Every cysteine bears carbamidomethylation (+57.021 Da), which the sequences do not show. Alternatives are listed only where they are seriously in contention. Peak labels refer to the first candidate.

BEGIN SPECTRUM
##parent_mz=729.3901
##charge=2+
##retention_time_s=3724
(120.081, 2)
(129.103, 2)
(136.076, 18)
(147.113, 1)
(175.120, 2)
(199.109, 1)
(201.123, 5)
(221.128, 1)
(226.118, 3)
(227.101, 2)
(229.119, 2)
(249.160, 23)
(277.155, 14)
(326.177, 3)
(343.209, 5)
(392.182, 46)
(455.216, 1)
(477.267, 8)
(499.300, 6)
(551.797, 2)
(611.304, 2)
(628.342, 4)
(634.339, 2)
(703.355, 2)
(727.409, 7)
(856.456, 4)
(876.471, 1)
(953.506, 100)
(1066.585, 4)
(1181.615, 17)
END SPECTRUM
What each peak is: y1 = 175.12 | y3 = 343.21 | y5 = 499.30 | y6 = 628.34 | y7 = 727.41 | y8 = 856.46 | y9 = 953.51 | y10 = 1066.59 | y11 = 1181.62 | b2 = 277.16 | b3 = 392.18 | a2 = 249.16 | internal PE-CO = 199.11 | internal ID-CO = 201.12 | internal PE = 227.10 | internal ID = 229.12 | internal DIPE = 455.22 | internal PEVEGV = 611.30 | Y immonium = 136.08
Call: YIDIPEVEGVPAR
Match confidence: fairly high
Modified residues: none; Elemental formula: C66H104N16O21; Error: +6.5 ppm; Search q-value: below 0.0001; Protein's organism: Sordaria macrospora; Precursor neutral mass: 1456.766 Da

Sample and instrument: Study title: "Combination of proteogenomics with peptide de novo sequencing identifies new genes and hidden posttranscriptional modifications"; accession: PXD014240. Species of origin: Sordaria macrospora. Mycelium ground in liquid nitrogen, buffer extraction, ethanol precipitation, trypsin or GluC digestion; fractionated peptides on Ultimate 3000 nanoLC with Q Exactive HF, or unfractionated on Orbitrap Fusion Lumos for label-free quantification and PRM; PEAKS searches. Conditions of this sample: strain: R19027 (wild type); genotype: wild type; genome: PRJNA391581; material: mycelium; time: 7 days; medium: BMM liquid medium; method: trypsin digestion, pH 8. Protein digestion was performed with trypsin.